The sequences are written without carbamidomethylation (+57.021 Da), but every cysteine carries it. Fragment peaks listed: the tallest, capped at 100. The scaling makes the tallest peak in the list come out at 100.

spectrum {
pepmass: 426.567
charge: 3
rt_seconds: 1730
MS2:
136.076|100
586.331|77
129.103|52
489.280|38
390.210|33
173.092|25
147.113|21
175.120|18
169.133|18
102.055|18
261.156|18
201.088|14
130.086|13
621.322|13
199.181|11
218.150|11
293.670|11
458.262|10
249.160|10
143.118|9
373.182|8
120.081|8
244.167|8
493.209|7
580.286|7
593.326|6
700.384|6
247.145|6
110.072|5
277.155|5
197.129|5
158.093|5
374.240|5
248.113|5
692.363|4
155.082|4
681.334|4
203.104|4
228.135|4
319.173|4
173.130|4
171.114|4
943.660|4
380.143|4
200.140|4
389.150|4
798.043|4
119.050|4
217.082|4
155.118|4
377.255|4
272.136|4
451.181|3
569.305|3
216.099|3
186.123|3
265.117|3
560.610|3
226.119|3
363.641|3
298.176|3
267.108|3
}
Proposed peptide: KISEYAPVTNR
Estimated probability: 99%
Could also be: none
Modified residues: none; Calculated monoisotopic mass: 1276.6776 Da; Matched intensity: 55%; Precursor neutral mass: 1276.679 Da; Order not fixed by the main ion series: K1-E4, T9-N10
Fragment assignments:
  136.076 imm Y
  586.331 y5
  489.280 y4
  390.210 y3
  175.120 y1
  169.133 int. PV-CO
  102.055 imm E
  621.322 b5
  293.670 y5^2+
  458.262 b4
  373.182 y3-NH3
  593.326 a5
  197.129 int. PV
  158.093 y1-NH3
  692.363 b6
  380.143 int. SEY
  217.082 int. SE
  272.136 y2-NH3
  451.181 int. SEYA
  569.305 y5-NH3
  216.099 int. TN
  298.176 int. PVT

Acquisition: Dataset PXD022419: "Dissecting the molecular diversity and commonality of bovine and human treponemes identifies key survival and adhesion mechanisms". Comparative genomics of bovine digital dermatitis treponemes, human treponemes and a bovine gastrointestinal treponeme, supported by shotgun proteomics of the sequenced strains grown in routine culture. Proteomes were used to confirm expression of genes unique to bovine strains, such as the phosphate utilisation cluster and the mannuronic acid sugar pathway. Digestion enzyme: trypsin. Instrument | Q Exactive.